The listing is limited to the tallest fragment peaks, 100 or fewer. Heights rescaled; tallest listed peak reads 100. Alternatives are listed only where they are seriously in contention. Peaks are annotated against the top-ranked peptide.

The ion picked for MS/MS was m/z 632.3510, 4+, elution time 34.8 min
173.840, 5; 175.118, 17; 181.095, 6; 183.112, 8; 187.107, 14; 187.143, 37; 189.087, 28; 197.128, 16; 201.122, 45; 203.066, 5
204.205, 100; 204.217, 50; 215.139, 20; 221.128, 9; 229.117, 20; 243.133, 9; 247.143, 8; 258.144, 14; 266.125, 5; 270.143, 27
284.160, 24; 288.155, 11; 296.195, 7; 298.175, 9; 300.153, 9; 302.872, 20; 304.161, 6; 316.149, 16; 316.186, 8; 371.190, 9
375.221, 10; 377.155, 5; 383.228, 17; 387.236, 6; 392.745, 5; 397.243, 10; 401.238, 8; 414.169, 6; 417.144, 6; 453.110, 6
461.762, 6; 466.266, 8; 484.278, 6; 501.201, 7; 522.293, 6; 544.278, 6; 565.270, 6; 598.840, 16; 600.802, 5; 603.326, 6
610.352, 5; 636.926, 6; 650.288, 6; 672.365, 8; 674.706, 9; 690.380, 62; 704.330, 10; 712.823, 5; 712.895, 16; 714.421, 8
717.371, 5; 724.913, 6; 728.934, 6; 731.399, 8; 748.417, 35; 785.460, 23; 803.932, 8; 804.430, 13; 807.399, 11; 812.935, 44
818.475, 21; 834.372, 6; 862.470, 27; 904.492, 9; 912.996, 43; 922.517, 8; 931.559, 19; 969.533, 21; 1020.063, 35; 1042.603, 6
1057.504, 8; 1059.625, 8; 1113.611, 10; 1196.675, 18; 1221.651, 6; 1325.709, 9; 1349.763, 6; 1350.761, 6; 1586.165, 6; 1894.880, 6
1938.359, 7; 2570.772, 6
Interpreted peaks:
  189.087 b2
  258.144 y2-18
  270.143 internal SVT-18
  284.160 b3-18
  288.155 internal SVT
  298.175 internal TLT-18
  300.153 internal VEA
  316.186 internal TLT
  371.190 b4-18
  375.221 y3
  401.238 internal TISV
  522.293 y4
  544.278 internal PAFVE
  598.840 y10^2+
  672.365 y6-18
  690.380 y6
  712.895 y12^2+
  748.417 y13^2+
  803.932 y14-18^2+
  804.430 y14-17^2+
  812.935 y14^2+
  818.475 y7
  862.470 y15^2+
  904.492 y16-17^2+
  912.996 y16^2+
  931.559 y8
  969.533 y17^2+
  1020.063 y18^2+
  1042.603 y9-17
  1059.625 y9
  1196.675 y10
  1325.709 y11
Possible sequences:
#1 STISVTLTVEAVEHQIKPAFVEK [firm, 99%]
Mass error: +0.3 ppm | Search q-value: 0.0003 | Protein match: Titin (Ttn, A2ASS6) | Residues: 1545-1567 | Precursor neutral mass: 2525.375 Da

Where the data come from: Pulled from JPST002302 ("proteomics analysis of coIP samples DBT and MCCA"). The sample originates from Mus musculus. Conditions of this sample: genotype: wild type; treatment: anti-MCCA antibody pull-down. The enzyme used for digestion was trypsin. These are HCD spectra acquired on Q Exactive.